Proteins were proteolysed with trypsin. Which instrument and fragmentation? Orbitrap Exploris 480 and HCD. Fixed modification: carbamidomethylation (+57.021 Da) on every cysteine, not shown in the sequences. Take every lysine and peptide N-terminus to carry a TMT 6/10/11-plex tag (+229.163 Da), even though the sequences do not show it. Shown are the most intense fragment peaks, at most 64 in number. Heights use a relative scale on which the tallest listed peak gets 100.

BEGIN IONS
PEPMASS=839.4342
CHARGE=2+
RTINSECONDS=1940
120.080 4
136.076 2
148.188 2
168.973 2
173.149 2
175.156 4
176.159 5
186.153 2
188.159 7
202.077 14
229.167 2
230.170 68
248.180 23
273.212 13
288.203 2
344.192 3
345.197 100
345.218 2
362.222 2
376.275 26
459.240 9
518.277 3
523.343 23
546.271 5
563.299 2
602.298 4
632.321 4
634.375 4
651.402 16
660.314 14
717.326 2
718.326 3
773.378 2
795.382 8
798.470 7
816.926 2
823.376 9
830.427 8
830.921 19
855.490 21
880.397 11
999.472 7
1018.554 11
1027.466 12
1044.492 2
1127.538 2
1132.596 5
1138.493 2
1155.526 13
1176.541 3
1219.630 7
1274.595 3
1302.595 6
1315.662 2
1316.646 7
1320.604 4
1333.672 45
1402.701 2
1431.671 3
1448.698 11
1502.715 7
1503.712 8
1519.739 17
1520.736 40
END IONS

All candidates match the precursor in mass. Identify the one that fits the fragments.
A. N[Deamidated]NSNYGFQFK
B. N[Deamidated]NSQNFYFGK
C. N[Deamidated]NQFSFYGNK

A - N[Deamidated]NSNYGFQFK.

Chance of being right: 99%
Peaks accounted for:
ion	m/z
b1	345.197
cleaved tag	230.170
y9	1333.672
y1	376.275
y2	523.343
y5	855.490
p-NH3 2+	830.921
y3	651.402
b4	660.314
b8	1155.526
b7	1027.466
y6	1018.554
b6	880.397
b5	823.376
b2	459.240
a5	795.382
p-H2O 2+	830.427
y4	798.470
y8	1219.630
y9-NH3	1316.646
a7	999.472
b9	1302.595
y7	1132.596
b3	546.271
immonium F	120.080
a4	632.321
y3-NH3	634.375
a9	1274.595
a3	518.277
a8	1127.538
immonium Y	136.076
y9-H2O	1315.662
b8-NH3	1138.493